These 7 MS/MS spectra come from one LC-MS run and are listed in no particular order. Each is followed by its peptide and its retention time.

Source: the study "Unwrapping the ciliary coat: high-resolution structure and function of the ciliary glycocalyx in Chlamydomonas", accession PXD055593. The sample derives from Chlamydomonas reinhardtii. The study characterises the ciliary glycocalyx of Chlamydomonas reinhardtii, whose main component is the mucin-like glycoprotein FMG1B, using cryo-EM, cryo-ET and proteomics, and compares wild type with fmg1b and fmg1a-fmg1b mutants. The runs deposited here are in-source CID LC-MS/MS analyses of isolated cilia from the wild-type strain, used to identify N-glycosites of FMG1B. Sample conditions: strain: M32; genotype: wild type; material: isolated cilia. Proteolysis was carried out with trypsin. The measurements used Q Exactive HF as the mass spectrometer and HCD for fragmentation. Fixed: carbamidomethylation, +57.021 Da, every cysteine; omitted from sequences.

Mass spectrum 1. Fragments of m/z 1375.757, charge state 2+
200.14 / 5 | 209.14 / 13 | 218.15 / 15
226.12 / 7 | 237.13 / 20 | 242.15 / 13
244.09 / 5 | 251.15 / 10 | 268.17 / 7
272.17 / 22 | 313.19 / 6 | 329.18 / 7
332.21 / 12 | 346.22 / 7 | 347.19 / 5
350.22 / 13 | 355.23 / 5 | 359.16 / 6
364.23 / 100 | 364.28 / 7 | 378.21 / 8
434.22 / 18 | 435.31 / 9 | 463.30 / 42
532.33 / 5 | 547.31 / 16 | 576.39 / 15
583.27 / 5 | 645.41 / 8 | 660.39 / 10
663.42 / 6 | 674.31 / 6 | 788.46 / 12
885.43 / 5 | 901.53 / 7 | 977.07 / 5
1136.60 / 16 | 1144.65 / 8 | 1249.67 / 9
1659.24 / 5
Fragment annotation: 218.15 is y2 +AK, 347.19 is y3 +E, 434.22 is y4 +S, 547.31 is y5 +L, 660.39 is y6 +I, 788.46 is y7 +Q, 901.53 is y8 +I, 1144.65 is y11 +ATA, 364.23 is b3 +ILH, 463.30 is b4 +V, 576.39 is b5 +L, 663.42 is b6 +S, 1136.60 is b11, 1249.67 is b12 +I, 200.14 is y2-18, 329.18 is y3-18, 346.22 is b3-18, 645.41 is b6-18, 435.31 is a4, 209.14 is internal-HV-28, 237.13 is internal-HV, 242.15 is internal-IQ, 251.15 is internal-LH, 313.19 is internal-AIQ, 350.22 is internal-LHV, 355.23 is internal-IQI, 359.16 is internal-DATA
Peptide call: ILHVLSSSQGNILEDATAIQILSEAK
Confidence: confident, 99%
Close rivals: none in contention
Retention time: 170.5 min

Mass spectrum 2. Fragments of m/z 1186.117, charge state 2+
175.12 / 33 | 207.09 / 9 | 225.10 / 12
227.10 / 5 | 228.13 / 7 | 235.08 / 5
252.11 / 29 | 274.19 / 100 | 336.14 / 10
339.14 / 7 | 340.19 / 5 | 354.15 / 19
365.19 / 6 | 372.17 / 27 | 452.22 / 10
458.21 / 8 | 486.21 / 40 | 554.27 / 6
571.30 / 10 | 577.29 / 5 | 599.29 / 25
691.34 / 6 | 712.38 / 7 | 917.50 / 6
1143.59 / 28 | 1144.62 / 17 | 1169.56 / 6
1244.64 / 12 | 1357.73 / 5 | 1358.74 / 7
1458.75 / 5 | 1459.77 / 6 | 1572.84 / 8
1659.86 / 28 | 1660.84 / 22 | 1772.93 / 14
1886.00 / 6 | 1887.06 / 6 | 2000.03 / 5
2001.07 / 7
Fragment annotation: 175.12 is y1 +R, 274.19 is y2 +V, 577.29 is y5 +STD, 691.34 is y6 +N, 917.50 is y8 +LI, 1143.59 is y10 +PE, 1244.64 is y11 +T, 1357.73 is y12 +L, 1572.84 is y14 +NT, 1659.86 is y15 +S, 1772.93 is y16 +L, 1886.00 is y17 +L, 2000.03 is y18 +N, 372.17 is b3 +FSH, 486.21 is b4 +N, 599.29 is b5 +L, 712.38 is b6 +L, 354.15 is b3-18, 458.21 is a4, 571.30 is a5, 207.09 is internal-SH-18, 225.10 is internal-SH, 227.10 is internal-PE, 228.13 is internal-NL, 252.11 is internal-HN, 339.14 is internal-SHN, 340.19 is internal-PEL, 365.19 is internal-HNL, 452.22 is internal-SHNL, 1358.74 is y12 isotope
Peptide call: FSHNLLSNTLTPELINSTDVR
Confidence: confident, 99%
Close rivals: none in contention
Retention time: 137.7 min

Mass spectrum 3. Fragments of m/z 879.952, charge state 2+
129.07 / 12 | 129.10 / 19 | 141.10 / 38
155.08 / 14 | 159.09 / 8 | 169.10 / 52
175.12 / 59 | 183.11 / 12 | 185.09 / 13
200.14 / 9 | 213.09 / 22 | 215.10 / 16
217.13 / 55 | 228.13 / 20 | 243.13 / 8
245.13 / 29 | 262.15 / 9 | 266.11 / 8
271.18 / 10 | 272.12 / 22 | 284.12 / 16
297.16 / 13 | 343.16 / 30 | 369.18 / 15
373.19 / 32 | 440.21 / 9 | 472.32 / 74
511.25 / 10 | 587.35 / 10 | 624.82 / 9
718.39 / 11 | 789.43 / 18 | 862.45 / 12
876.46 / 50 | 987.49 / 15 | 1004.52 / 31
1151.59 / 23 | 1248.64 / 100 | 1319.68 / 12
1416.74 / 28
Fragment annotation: 175.12 is y1 +R, 472.32 is y4 +ALI, 587.35 is y5 +D, 718.39 is y6 +M, 789.43 is y7 +A, 876.46 is y8 +S, 1004.52 is y9 +Q, 1151.59 is y10 +F, 1248.64 is y11 +P, 624.82 is y11^2, 1319.68 is y12 +A, 1416.74 is y13 +P, 129.07 is b2 +AG, 228.13 is b3 +V, 343.16 is b4 +D, 440.21 is b5 +P, 511.25 is b6 +A, 271.18 is y2-17, 987.49 is y9-17, 200.14 is a3, 141.10 is internal-PA-28, 169.10 is internal-PA, 185.09 is internal-DP-28, 213.09 is internal-DP, 215.10 is internal-VD, 217.13 is internal-PF-28, 245.13 is internal-PF, 272.12 is internal-GVD, 284.12 is internal-DPA, 369.18 is internal-GVDP, 373.19 is internal-PFQ
Peptide call: AGVDPAPFQSAMDALIR
Confidence: confident, 99%
Close rivals: none in contention
Retention time: 166.7 min

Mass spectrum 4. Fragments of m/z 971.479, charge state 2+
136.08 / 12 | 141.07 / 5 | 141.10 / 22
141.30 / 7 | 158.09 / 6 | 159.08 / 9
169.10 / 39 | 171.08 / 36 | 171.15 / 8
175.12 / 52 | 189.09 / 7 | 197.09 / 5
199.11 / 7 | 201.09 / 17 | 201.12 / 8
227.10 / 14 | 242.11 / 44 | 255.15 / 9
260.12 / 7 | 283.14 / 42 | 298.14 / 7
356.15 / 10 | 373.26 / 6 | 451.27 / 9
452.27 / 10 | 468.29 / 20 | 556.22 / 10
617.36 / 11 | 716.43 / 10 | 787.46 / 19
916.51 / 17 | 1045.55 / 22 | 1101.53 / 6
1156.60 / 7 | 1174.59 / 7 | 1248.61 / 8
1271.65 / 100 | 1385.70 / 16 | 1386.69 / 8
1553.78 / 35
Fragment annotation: 175.12 is y1 +R, 617.36 is y5, 716.43 is y6 +V, 787.46 is y7 +A, 916.51 is y8 +E, 1045.55 is y9 +E, 1174.59 is y10 +E, 1271.65 is y11 +P, 1385.70 is y12 +N, 1553.78 is y14 +PA, 189.09 is b2 +TS, 260.12 is b3 +A, 158.09 is y1-17, 1156.60 is y10-18, 171.08 is b2-18, 242.11 is b3-18, 141.07 is internal-SA-18, 141.10 is internal-PA-28, 159.08 is internal-SA, 169.10 is internal-PA, 199.11 is internal-EP-28, 201.09 is internal-AE, 201.12 is internal-SL, 227.10 is internal-EP, 283.14 is internal-PAN, 298.14 is internal-AEP, 356.15 is internal-PEE, 556.22 is internal-PEEEA
Peptide call: TSAEPANPEEEAVSLIER
Confidence: confident, 99%
Close rivals: none in contention
Retention time: 135.5 min

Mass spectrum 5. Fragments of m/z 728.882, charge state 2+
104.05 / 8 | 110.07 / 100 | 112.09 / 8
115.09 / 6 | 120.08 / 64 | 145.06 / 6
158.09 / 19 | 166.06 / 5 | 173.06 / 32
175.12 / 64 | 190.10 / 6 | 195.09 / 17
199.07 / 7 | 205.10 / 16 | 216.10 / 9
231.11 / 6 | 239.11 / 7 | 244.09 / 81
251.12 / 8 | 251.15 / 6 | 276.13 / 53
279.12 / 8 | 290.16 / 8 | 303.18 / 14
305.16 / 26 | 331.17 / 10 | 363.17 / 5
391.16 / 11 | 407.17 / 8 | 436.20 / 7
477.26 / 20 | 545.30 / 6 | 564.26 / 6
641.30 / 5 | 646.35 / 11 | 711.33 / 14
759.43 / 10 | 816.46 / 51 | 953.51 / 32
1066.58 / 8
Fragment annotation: 175.12 is y1 +R, 303.18 is y3 +GA, 545.30 is y5 +LE, 646.35 is y6 +T, 759.43 is y7 +L, 816.46 is y8 +G, 953.51 is y9 +H, 477.26 is y9^2, 173.06 is b2 +DG, 244.09 is b3 +A, 391.16 is b4 +F, 641.30 is b6 +IH, 158.09 is y1-17, 145.06 is a2, 216.10 is a3, 363.17 is a4, 195.09 is internal-HG, 251.15 is internal-IH, 276.13 is internal-GAF, 110.07 is H immonium, 112.09 is R-17 immonium, 120.08 is F immonium
Peptide call: DGAFIHGLTLEGAR
Confidence: confident, 99%
Close rivals: none in contention
Retention time: 112.5 min

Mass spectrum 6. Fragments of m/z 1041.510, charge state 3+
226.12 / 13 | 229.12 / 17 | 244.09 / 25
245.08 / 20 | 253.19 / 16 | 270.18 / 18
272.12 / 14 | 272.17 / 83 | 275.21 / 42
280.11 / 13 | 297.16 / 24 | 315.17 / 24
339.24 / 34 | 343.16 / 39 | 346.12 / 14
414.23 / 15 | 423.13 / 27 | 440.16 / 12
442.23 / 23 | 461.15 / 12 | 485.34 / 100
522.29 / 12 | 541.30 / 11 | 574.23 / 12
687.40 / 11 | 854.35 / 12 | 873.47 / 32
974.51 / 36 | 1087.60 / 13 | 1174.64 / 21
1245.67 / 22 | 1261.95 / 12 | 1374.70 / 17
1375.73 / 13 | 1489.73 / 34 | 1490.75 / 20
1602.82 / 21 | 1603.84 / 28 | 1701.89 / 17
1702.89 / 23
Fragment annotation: 275.21 is y2 +KK, 485.34 is y4 +PI, 687.40 is y6 +SD, 873.47 is y8 +GE, 974.51 is y9 +T, 1087.60 is y10 +L, 1174.64 is y11 +S, 1245.67 is y12 +A, 1374.70 is y13 +E, 1489.73 is y14 +D, 1602.82 is y15 +I, 1701.89 is y16 +V, 270.18 is b3 +VVA, 442.23 is b5 +DG, 541.30 is b6 +V, 414.23 is a5, 229.12 is internal-ID, 244.09 is internal-ADG, 245.08 is internal-DE, 272.12 is internal-DGV, 339.24 is internal-PIK, 343.16 is internal-VADG, 346.12 is internal-CQG, 423.13 is internal-CFD, 461.15 is internal-DCQG, 1702.89 is y16 isotope
Peptide call: VVADGVCFDCQGLVIDEASLTGESDPIKK
Confidence: confident, 99%
Close rivals: none in contention
Retention time: 143.2 min

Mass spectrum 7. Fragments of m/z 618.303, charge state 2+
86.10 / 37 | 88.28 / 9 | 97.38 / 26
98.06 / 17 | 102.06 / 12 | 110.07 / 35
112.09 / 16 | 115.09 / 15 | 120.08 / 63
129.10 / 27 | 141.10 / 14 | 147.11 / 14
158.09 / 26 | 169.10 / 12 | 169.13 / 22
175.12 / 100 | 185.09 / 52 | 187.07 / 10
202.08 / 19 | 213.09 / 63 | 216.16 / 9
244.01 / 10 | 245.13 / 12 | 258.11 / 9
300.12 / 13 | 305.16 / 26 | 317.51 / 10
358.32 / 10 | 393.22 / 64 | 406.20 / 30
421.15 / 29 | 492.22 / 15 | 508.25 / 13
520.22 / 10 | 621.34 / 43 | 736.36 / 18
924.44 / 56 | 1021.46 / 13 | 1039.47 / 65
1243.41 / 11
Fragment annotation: 175.12 is y1 +R, 393.22 is y3 +AF, 508.25 is y4 +D, 621.34 is y5 +I, 736.36 is y6 +D, 924.44 is y8 +ST, 1039.47 is y9 +D, 158.09 is y1-17, 305.16 is y2-17, 1021.46 is y9-18, 169.13 is a2, 185.09 is internal-PD-28, 187.07 is internal-DA, 213.09 is internal-PD, 300.12 is internal-PDS, 86.10 is L/I immonium, 112.09 is R-17 immonium, 120.08 is F immonium
Peptide call: VPDSTDIDAFR
Confidence: confident, 99%
Close rivals: none in contention
Retention time: 87.5 min